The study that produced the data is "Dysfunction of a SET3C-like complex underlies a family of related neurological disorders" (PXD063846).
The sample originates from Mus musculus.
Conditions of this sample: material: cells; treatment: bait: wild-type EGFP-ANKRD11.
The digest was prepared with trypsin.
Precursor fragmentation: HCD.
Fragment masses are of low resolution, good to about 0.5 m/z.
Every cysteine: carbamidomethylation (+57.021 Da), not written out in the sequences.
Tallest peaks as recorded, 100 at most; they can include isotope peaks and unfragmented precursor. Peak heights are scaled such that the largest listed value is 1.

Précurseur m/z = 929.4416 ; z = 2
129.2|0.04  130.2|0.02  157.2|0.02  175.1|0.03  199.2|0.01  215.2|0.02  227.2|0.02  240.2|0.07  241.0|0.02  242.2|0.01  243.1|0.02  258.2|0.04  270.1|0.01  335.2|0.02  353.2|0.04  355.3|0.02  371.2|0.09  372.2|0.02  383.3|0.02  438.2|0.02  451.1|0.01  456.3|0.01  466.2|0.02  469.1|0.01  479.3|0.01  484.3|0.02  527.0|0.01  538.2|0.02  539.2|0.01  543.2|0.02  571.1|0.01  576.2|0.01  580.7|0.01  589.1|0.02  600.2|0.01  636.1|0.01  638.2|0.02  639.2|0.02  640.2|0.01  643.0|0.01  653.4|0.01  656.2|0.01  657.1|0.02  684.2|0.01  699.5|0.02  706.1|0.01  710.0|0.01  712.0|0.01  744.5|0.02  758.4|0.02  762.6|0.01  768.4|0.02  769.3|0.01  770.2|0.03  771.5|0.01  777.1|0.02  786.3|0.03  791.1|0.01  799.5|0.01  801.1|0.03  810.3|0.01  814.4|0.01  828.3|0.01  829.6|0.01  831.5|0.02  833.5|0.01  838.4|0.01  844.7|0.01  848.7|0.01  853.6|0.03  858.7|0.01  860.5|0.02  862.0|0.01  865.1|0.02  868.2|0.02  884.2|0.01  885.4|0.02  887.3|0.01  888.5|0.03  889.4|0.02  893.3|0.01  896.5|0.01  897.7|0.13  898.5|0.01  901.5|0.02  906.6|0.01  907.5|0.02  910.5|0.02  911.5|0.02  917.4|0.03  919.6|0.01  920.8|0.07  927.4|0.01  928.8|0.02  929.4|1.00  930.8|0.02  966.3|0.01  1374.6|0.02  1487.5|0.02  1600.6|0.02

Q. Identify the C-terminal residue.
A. Arginine, written R.

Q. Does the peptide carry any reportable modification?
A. Yes. Mods: oxidation on M11.

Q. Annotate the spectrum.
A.
175.1 → y1 +R
451.1 → y3 +FE
538.2 → y4 +S
786.3 → y6 +M(ox)T
917.4 → y7 +M
1374.6 → y12
1487.5 → y13 +L
744.5 → y13^2+
801.1 → y14^2+ +L
865.1 → y15^2+ +K
258.2 → b2 +EK
371.2 → b3 +L
484.3 → b4 +L
656.2 → b6 +GD
828.3 → b8 +GD
240.2 → b2-18
353.2 → b3-18
466.2 → b4-18
810.3 → b8-18
456.3 → a4
920.8 → precursor-18^2+
372.2 → b3 isotope

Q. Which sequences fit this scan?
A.
* EKLLGDGDLMM(ox)TSFER (strong, 85%)
* EKLLGDGDLM(ox)MTSFER (very weak, 10%)
Positional isomers that this scan does not fully resolve.

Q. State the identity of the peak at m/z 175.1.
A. m/z 175.1 is assigned as y1, that is, the last residue (R), charge 1+.

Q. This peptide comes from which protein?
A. Ankyrin repeat domain-containing protein 11 (Ankrd11, E9Q4F7), residues 1560 to 1575.

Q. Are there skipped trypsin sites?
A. Yes: after K2 (1 in all).

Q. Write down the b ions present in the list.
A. b2, b3, b4, b6 and b8.